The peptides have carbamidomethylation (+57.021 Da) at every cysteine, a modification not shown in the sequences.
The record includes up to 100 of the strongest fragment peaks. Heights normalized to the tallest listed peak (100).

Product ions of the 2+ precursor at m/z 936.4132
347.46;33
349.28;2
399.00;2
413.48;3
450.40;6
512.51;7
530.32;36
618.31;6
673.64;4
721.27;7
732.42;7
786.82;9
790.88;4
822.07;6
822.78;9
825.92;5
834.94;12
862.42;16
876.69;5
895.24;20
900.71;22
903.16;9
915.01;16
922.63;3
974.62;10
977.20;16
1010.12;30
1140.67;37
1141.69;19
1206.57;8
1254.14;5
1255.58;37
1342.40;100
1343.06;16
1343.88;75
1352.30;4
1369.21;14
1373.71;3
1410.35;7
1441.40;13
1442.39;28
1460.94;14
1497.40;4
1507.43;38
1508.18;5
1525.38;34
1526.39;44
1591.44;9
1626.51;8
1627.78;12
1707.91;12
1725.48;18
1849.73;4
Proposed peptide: DISDVSDYDDEDGVTVK (prob. 0.99)
Elemental formula: C77H118N18O36 | Monoisotopic mass: 1870.7956 Da | Precursor mass error: +8.7 ppm | Matched intensity: 54% | Cleavages seen: 12 of 16
What each peak is: 618.31 [y6]; 862.42 [y8]; 977.20 [y9]; 1140.67 [y10]; 1255.58 [y11]; 1342.40 [y12]; 1441.40 [y13]; 721.27 [y13²⁺]; 822.78 [y15²⁺]; 530.32 [b5]; 895.24 [b8]; 1010.12 [b9]; 1254.14 [b11]; 1369.21 [b12]; 1525.38 [b14]; 1626.51 [b15]; 1725.48 [b16]; 1352.30 [b12-NH3]; 1507.43 [b14-H2O]; 1497.40 [a14]; 1141.69 [y10 iso1]

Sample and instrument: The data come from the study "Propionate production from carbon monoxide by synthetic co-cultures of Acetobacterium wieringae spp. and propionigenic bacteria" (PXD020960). Organisms in this study: Acetobacterium wieringae and Anaerotignum neopropionicum DSM 3847. Sample conditions: strain: Acetobacterium wieringae strain JM + Anaerotignum neopropionicum DSM 3847; material: cell pellet; treatment: carbon monoxide with 20 mM acetate; medium: basal medium with 1 mM formate, 0.1 g/L yeast extract, 20 mM acetate, CO/N2/CO2 (50:30:20) headspace; time: day 15; extract: SDS lysate, in-gel trypsin digest; fraction: gel slice 4. Digestion enzyme: trypsin. Instrument used: LTQ Orbitrap. Fragmentation used: CID. MS2 resolution: low (0.5 m/z tolerance).